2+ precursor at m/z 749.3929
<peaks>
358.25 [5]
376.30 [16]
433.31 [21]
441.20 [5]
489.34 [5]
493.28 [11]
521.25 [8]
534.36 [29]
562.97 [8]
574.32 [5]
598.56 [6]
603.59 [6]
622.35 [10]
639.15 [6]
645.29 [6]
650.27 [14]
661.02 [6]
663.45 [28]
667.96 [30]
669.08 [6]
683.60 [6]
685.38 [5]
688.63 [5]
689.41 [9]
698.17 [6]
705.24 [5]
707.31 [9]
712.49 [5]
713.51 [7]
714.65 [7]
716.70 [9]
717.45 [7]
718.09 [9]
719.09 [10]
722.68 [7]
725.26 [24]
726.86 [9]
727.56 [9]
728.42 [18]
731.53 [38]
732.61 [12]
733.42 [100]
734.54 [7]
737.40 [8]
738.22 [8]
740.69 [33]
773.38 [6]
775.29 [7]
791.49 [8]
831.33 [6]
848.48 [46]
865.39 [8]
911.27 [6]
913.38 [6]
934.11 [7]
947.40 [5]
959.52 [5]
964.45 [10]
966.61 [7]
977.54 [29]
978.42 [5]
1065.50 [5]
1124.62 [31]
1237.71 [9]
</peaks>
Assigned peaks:
358.25,y1-H2O
376.30,y1
433.31,y2
489.34,y7 2+
493.28,a4
521.25,b4
534.36,y3
562.97,y8 2+
622.35,a5
645.29,y4-H2O
650.27,b5
663.45,y4
667.96,y10 2+
689.41,b6-H2O
707.31,b6
740.69,parent-H2O 2+
773.38,y5-H2O
791.49,y5
848.48,y6
947.40,b8-NH3
959.52,y7-H2O
964.45,b8
977.54,y7
978.42,y7 13C
1065.50,b9
1124.62,y8
1237.71,y9
Leading candidate: YPLFEGQETGK(+229.16)
Confidence in the match: 99%
Calculated mass: 1496.7714 Da
Mass error: -0.1 ppm
Intensity explained: 50%
Cleavages seen: 10 of 10
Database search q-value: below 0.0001
Protein: Glycine--tRNA ligase (GARS1, P41250)
Location: 723-733
Organism: Homo sapiens
Neutral mass: 1496.771 Da
Residues the ladder does not order: none

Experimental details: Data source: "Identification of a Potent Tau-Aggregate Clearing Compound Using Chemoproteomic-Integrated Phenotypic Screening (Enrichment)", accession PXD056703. Material from Homo sapiens was analysed. Sample details: strain: SH-SY5Y; material: cell lysate; extract: streptavidin enrichment of probe-labelled proteins. The digestion used trypsin. Mass spectrometer Orbitrap Fusion Lumos, fragmentation CID. MS2 resolution: low (0.5 m/z tolerance).